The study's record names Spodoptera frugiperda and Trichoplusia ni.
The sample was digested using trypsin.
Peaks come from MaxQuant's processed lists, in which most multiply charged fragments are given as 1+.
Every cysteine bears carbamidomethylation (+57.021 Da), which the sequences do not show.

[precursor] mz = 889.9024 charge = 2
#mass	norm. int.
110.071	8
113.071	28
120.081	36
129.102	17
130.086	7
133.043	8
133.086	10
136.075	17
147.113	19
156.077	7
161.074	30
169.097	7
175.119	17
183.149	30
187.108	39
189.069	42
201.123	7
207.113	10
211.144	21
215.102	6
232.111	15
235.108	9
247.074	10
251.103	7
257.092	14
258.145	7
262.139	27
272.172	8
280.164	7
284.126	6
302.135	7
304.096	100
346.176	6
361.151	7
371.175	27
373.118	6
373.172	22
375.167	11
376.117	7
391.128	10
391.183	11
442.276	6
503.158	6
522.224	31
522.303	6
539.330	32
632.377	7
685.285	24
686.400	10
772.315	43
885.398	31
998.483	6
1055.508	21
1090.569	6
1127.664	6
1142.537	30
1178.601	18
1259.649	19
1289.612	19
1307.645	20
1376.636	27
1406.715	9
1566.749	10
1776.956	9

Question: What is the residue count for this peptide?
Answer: The peptide has 16 residues.

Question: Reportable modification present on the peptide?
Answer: The answer is no.

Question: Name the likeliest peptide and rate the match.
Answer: GMDVSFSGILSYMEDK 99%

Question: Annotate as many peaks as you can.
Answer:
304.096 b3
772.315 y6
189.069 b2
187.108 int. VS
120.081 F immonium
522.224 y4
885.398 y7
1142.537 y10
161.074 a2
1376.636 y12
262.139 y2
685.285 y5
373.172 y3-18
1055.508 y9
1289.612 y11
147.113 y1
136.075 Y immonium
129.102 y1-18
391.183 y3
207.113 int. SF-28
247.074 int. MD
235.108 int. SF
130.086 y1-17
251.103 int. SY
302.135 int. DVS
376.117 int. MED
201.123 int. LS
258.145 int. SGI
169.097 int. VS-18
284.126 int. DVS-18
215.102 int. DV
998.483 y8

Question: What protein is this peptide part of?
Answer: N(6)-L-threonylcarbamoyladenine synthase (SFRICE_000889, A0A2H1VA26, Spodoptera frugiperda), residues 199 to 214 (shared; other genes: 1).